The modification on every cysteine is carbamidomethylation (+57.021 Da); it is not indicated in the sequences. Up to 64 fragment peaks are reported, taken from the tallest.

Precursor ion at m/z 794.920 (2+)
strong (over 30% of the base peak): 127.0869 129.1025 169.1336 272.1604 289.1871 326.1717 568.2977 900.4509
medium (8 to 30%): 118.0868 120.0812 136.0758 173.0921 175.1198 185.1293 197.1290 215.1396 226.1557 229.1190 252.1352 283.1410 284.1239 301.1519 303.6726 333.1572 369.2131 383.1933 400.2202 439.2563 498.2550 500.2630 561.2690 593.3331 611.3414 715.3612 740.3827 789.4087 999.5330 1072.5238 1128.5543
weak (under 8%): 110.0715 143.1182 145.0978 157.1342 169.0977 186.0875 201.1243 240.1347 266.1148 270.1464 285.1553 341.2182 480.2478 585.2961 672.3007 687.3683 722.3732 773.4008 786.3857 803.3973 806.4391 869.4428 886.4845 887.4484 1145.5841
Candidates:
1. ATPVELEFGQVEK[+43.0058]V, 0.90
Modifications: carbamylation on K13 | Chemical formula: C71H113N17O24 | Calculated mass: 1587.8144 Da | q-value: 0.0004 | Protein match: Transcription termination/antitermination protein NusG (nusG, A0ABD6PVR9) | Precursor neutral mass: 1587.825 Da | Residues whose order the peaks leave open: A1-T2, G9-Q10, V11-E12
Assignments:
y1 +V	118.0868
y2 +K[+43.0058]	289.1871
b2 +AT	173.0921
b3 +P	270.1464
b4 +V	369.2131
b5 +E	498.2550
b6 +L	611.3414
b7 +E	740.3827
b8 +F	887.4484
b10 +GQ	1072.5238
y2-NH3	272.1604
y3-H2O	400.2202
b3-H2O	252.1352
b5-H2O	480.2478
b6-H2O	593.3331
b7-H2O	722.3732
b8-H2O	869.4428
a2	145.0978
a4	341.2182
int(GQV)	285.1553
int(PVE)	326.1717
int(FGQ)	333.1572
int(PVEL)	439.2563
int(PVELE)	568.2977
int(PVELEF)	715.3612
imm. F	120.0812

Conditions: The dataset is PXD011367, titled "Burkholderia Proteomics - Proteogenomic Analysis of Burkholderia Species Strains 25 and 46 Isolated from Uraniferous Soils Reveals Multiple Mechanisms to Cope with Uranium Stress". Derived from Burkholderia sp. H5.7(2011). The protein sample was treated with trypsin for digestion. Instrument: Q Exactive.